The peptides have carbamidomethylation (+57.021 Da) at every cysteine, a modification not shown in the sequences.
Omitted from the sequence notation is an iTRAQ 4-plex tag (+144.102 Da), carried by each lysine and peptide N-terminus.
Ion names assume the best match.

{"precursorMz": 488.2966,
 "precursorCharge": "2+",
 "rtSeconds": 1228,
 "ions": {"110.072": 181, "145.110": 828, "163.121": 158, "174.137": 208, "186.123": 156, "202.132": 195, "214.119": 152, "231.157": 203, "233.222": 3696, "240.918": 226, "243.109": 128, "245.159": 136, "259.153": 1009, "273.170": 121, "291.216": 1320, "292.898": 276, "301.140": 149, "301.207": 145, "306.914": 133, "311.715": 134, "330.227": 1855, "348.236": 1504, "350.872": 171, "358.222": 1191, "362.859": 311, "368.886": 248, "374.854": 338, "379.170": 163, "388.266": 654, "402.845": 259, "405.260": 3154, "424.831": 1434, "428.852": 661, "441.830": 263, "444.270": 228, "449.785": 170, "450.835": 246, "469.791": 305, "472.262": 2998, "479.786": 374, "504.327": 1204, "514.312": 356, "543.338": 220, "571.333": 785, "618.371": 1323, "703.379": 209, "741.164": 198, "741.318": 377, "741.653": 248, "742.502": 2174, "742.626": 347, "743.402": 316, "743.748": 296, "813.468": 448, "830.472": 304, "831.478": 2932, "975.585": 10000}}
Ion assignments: 291.216: y1+ +K, 348.236: y2+ +G, 405.260: y3+ +G, 504.327: y4+ +V, 618.371: y5+ +N, 202.132: b1+ +G, 259.153: b2+ +G, 358.222: b3+ +V, 472.262: b4+ +N, 571.333: b5+ +V, 174.137: a1+, 231.157: a2+, 330.227: a3+, 444.270: a4+, 543.338: a5+, 479.786: precursor-NH3++, 975.585: precursor+, 214.119: internal VGG, 145.110: whole tag
Proposed peptides:
  GGVNVGGK [confident]
Formula: C36[13C]6H74N12[15N]2O12 | Calculated monoisotopic mass: 974.5753 Da | Precursor error: +3.5 ppm | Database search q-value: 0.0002 | Observed mass: 974.579 Da | Residues the ladder does not order: none

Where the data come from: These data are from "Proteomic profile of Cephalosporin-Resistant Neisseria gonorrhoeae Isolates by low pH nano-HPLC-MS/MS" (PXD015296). The sample comes from Neisseria gonorrhoeae. Experimental condition: material: cells; medium: GC agar; time: 20 h growth; extract: whole-cell lysate, tryptic peptides; itraq channels: reference strain ATCC 49226 (114) and three cephalosporin-resistant clinical isolates (115, 116, 117). Digestion was done with trypsin. MS/MS acquired on Q Exactive.